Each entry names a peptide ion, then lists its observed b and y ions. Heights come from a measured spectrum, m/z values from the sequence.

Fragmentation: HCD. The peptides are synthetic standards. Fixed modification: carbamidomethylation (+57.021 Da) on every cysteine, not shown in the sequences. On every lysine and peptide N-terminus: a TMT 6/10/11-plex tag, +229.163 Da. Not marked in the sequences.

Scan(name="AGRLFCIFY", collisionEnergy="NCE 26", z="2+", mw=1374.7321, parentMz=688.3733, peak_list=[(597.836, 1000, "b8(2+)"), (524.302, 330, "b7(2+)"), (329.150, 180, "y2"), (1047.597, 150, "b7"), (467.760, 120, "b6(2+)"), (182.081, 60, "y1"), (1075.539, 50, "y8"), (1194.666, 50, "b8"), (387.745, 40, "b5(2+)"), (774.482, 40, "b5"), (301.207, 30, "b1"), (934.513, 20, "b6")])

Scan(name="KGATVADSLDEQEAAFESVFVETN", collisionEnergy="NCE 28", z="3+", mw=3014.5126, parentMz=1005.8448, peak_list=[(973.018, 1000, "b15(2+)"), (937.499, 450, "b14(2+)"), (901.980, 350, "b13(2+)"), (1111.073, 350, "b17(2+)"), (234.108, 270, "y2"), (1046.552, 230, "b16(2+)"), (1277.657, 230, "b20(2+)"), (837.459, 200, "b12(2+)"), (773.430, 180, "b11(2+)"), (1154.589, 170, "b18(2+)"), (1204.123, 170, "b19(2+)"), (133.061, 160, "y1"), (609.288, 140, "y5"), (708.909, 120, "b10(2+)"), (1391.713, 120, "b22(2+)"), (363.151, 110, "y3"), (551.337, 100, "b7(2+)"), (1327.192, 80, "b21(2+)"), (1101.667, 70, "b7"), (651.395, 60, "b9(2+)")])

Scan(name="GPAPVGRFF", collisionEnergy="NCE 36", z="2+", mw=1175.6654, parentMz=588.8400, peak_list=[(455.282, 1000, "b3"), (432.766, 790, "b7(2+)"), (287.192, 390, "b1"), (890.488, 370, "y8"), (651.403, 360, "b5"), (722.398, 280, "y6"), (313.155, 230, "y2"), (708.424, 200, "b6"), (166.086, 100, "y1"), (506.301, 90, "b8(2+)"), (526.277, 80, "y4"), (793.436, 60, "y7"), (552.334, 50, "b4"), (361.703, 40, "y6(2+)"), (384.244, 40, "b2"), (469.256, 30, "y3"), (625.346, 30, "y5")])